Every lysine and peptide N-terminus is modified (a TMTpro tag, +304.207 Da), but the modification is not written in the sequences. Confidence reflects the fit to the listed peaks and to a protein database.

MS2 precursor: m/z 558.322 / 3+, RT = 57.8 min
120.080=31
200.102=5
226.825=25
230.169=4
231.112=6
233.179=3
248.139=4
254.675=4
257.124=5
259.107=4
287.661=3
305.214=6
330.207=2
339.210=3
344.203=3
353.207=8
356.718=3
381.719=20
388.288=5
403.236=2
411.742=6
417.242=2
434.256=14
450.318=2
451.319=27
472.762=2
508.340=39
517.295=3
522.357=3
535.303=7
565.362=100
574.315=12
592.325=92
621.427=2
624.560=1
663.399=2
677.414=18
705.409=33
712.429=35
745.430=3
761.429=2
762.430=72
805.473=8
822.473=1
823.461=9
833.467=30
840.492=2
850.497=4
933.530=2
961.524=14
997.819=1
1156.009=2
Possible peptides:
- ETGIGAQFGGK | 99%
PTMs: only the fixed ones; Theoretical neutral mass: 1671.9441 Da; Backbone bonds with an ion: 10 of 10; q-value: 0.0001; From protein: Fumarate hydratase class I (fumB, Q6ML67); Residues: 352-362; Taxon: Bdellovibrio bacteriovorus
Peak assignments: 120.080 [imm. F]; 200.102 [internal AQ]; 254.675 [y2++]; 257.124 [internal GAQ]; 305.214 [intact tag]; 356.718 [y4++]; 434.256 [b1]; 451.319 [y1]; 508.340 [y2]; 517.295 [b2-H2O]; 535.303 [b2]; 565.362 [y3]; 574.315 [b3-H2O]; 592.325 [b3]; 677.414 [a4]; 705.409 [b4]; 712.429 [y4]; 762.430 [b5]; 805.473 [a6]; 823.461 [y5-NH3]; 833.467 [b6]; 840.492 [y5]; 933.530 [a7]; 961.524 [b7]

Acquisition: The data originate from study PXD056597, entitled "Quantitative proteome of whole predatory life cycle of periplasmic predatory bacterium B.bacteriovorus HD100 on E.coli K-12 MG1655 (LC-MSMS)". The sample comes from Bdellovibrio bacteriovorus HD100. Conditions of this sample: strain: HD100 and K-12 MG1655; material: cell pellet; genotype: wild type; medium: Ca/HEPES buffer. Digestion: trypsin. Instrument = Orbitrap Fusion Lumos.